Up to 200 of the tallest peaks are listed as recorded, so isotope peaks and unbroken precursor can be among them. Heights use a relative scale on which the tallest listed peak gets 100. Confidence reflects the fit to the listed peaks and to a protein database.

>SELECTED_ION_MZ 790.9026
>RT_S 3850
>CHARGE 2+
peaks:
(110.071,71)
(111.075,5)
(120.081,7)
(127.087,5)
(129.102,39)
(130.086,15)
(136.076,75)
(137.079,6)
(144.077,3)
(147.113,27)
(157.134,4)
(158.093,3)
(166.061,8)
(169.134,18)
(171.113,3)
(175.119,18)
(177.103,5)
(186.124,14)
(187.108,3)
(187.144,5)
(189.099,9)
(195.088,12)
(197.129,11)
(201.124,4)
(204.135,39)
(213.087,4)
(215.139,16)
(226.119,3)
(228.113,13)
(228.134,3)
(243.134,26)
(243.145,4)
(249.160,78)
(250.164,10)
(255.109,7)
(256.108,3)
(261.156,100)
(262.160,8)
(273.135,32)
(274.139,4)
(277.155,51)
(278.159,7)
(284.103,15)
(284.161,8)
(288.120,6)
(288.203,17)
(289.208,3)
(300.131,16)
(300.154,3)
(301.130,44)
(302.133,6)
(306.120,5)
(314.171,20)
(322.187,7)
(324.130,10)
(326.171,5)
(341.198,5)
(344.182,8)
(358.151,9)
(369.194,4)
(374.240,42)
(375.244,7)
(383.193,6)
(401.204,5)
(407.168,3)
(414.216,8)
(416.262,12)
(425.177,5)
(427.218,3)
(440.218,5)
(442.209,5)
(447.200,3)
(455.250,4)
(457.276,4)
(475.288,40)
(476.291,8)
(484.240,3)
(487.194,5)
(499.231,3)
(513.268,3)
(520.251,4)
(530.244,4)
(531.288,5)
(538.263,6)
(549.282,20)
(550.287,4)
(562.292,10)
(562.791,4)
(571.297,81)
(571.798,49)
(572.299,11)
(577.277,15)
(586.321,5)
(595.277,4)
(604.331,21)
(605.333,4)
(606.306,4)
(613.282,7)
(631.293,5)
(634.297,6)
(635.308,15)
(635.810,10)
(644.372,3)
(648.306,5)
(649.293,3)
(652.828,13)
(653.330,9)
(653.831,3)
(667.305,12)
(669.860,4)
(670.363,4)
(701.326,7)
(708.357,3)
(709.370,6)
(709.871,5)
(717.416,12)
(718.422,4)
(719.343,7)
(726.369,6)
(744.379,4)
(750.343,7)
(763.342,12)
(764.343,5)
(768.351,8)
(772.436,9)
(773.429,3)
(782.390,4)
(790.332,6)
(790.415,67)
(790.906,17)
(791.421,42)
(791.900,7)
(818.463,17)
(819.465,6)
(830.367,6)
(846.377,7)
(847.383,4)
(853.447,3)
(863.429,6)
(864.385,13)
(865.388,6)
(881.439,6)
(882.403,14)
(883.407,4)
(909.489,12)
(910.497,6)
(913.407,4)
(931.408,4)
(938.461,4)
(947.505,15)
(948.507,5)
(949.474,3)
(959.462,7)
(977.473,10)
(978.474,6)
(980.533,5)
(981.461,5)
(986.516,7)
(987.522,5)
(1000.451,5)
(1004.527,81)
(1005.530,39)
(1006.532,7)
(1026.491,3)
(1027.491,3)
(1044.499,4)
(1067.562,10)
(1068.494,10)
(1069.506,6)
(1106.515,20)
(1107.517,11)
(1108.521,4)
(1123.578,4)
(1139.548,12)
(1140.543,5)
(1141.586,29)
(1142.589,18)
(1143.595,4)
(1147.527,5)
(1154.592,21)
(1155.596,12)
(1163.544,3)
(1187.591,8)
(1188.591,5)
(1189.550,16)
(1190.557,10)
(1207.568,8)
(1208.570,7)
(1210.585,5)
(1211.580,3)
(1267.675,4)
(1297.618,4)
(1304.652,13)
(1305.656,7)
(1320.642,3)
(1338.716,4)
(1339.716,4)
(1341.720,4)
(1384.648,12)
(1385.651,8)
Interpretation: YLYHGQ[Deamidated]TLETLGGK
Posterior probability: 0.99
Formula: C72H109N17O23; Calculated mass: 1579.7882 Da; Explained intensity: 67%; Bonds covered: 13 of 13; Source protein: Transforming growth factor-beta-induced protein ig-h3 (TGFBI, Q15582); Residues: 448-461; Taxon: Homo sapiens; Neutral mass: 1579.791 Da; Stretches of unproven order: none
Fragment assignments:
ion	m/z
imm. H	110.071
imm. H isotope	111.075
y1-H2O	129.102
y1-NH3	130.086
imm. Y	136.076
imm. Y isotope	137.079
y1	147.113
internal-LG	171.113
y2-H2O	186.124
y2-NH3	187.108
internal-TL-CO	187.144
internal-HG	195.088
internal-TL-H2O	197.129
y2	204.135
internal-TL	215.139
internal-LGG	228.134
internal-LE	243.134
y3-H2O	243.145
a2	249.160
a2 isotope	250.164
y3	261.156
y3 isotope	262.160
internal-YH-CO	273.135
internal-YH-CO isotope	274.139
b2	277.155
b2 isotope	278.159
internal-GQ[Deamidated]T	288.120
internal-YH	301.130
internal-YH isotope	302.133
internal-HGQ[Deamidated]	324.130
internal-Q[Deamidated]TL-H2O	326.171
internal-Q[Deamidated]TL	344.182
internal-YHG	358.151
y4	374.240
y4 isotope	375.244
internal-GQ[Deamidated]TL	401.204
internal-LYH	414.216
internal-HGQ[Deamidated]T	425.177
b3	440.218
y5-H2O	457.276
y5	475.288
y5 isotope	476.291
internal-YHGQ[Deamidated]	487.194
a4	549.282
a4 isotope	550.287
y11-H2O++	562.292
y11-H2O++ isotope	562.791
y11++	571.297
y11++ isotope	571.798
y11++ 2nd isotope	572.299
b4	577.277
y6-H2O	586.321
b10-H2O++	595.277
y6	604.331
y6 isotope	605.333
a5	606.306
b5	634.297
y12++	652.828
y12++ isotope	653.330
y12++ 2nd isotope	653.831
y13++	709.370
y13++ isotope	709.871
y7	717.416
y7 isotope	718.422
b6	763.342
b6 isotope	764.343
precursor-NH3++	782.390
precursor++	790.906
y8	818.463
y8 isotope	819.465
b7-H2O	846.377
b7-H2O isotope	847.383
b7	864.385
b7 isotope	865.388
y9	947.505
y9 isotope	948.507
a8	949.474
b8-H2O	959.462
b8	977.473
b8 isotope	978.474
y10-H2O	986.516
y10-H2O isotope	987.522
y10	1004.527
y10 isotope	1005.530
y10 2nd isotope	1006.532
b9	1106.515
b9 isotope	1107.517
b9 2nd isotope	1108.521
y11-H2O	1123.578
y11	1141.586
y11 isotope	1142.589
y11 2nd isotope	1143.595
b10-H2O	1189.550
b10-H2O isotope	1190.557
b10	1207.568
b10 isotope	1208.570
y12	1304.652
y12 isotope	1305.656
b11	1320.642

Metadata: The analysed material came from Homo sapiens. Enzyme used for proteolysis: trypsin. How were the ions fragmented? By HCD.